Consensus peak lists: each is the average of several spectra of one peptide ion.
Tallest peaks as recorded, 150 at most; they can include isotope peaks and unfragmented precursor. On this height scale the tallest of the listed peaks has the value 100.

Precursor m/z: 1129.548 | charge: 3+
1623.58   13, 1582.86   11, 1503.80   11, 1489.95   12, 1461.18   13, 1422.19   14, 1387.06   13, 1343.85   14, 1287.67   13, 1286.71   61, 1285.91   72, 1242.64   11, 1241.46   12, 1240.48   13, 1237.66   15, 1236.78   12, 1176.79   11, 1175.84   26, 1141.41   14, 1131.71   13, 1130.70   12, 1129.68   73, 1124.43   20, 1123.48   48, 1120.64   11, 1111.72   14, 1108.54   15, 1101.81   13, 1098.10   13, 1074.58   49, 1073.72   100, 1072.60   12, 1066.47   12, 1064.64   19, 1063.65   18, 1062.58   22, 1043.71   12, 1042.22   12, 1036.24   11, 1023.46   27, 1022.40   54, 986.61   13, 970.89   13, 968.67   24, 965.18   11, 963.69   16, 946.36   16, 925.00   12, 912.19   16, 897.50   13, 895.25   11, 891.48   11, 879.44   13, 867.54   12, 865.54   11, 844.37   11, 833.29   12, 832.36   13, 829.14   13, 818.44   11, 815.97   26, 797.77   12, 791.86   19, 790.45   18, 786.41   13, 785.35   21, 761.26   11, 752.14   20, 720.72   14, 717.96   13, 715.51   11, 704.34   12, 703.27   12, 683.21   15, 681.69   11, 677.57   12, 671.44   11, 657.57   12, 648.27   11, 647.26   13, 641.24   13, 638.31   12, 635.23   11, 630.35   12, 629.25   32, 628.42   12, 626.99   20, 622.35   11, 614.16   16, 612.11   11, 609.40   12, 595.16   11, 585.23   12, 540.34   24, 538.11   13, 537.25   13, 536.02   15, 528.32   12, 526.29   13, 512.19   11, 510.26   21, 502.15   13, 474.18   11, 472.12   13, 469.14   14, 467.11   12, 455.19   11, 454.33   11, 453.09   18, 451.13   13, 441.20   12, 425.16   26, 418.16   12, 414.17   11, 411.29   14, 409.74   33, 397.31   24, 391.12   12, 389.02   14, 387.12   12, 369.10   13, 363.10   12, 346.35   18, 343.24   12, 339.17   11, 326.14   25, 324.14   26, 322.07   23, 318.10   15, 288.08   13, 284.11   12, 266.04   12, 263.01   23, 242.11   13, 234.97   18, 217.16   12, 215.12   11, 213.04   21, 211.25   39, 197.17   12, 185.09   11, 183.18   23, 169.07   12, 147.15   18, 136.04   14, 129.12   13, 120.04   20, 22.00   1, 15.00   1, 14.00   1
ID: M[Oxidation]DFGM[Oxidation]SDPDLVPLIIQEN[Deamidated]YINYRPNTIGK (0.60); else M[Oxidation]DFGM[Oxidation]SDPDLVPLIIQ[Deamidated]ENYINYRPNTIGK (0.30)
These differ only in where the modification sits.
Explained peaks (top candidate):
120.04	imm(F)
136.04	imm(Y)
147.15	y1
234.97	a2
263.01	b2
418.16	y4
467.11	b4
614.16	b5
629.25	y6
630.35	y6 isotope
785.35	y7
786.41	y7 isotope
1062.58	y9
1063.65	y9 isotope
1073.72	y18++
1141.41	b10
1237.66	y21++
1240.48	b11
1241.46	b11 isotope
1285.91	y22++
1343.85	y23++
1387.06	y24++
1582.86	y13

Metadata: Source species: Zea mays. Fragmentation = HCD. Fragment masses are of low resolution, good to about 0.5 m/z.